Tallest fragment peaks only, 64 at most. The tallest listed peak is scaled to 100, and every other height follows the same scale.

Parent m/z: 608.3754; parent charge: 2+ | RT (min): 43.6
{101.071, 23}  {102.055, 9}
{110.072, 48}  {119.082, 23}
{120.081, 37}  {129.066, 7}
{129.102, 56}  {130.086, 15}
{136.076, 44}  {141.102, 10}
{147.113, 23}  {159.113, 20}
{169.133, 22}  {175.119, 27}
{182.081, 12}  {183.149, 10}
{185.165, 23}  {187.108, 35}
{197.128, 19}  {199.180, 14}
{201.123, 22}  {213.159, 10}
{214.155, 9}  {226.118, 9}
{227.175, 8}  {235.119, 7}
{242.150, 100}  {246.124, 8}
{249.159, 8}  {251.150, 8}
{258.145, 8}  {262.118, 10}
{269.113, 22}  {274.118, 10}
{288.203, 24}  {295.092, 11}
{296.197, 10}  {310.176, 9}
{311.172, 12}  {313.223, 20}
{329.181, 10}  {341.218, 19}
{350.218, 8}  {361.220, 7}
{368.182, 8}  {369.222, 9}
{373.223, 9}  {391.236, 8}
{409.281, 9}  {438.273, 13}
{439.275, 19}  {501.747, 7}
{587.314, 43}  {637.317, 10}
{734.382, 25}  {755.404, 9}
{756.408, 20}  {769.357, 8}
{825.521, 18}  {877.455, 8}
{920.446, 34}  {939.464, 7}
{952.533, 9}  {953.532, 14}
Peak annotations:
147.113,y1 +K
825.521,y8
391.236,b3 +KYV
129.102,y1-H2O
130.086,y1-NH3
373.223,b3-H2O
136.076,immonium Y
Sequence: KYVPVVLVGNK
Reliability: 0.60
Other possibilities: none found

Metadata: The biological material was derived from Drosophila melanogaster. The proteins had been digested by trypsin. The instrument in this experiment was Q Exactive; ions were fragmented by HCD.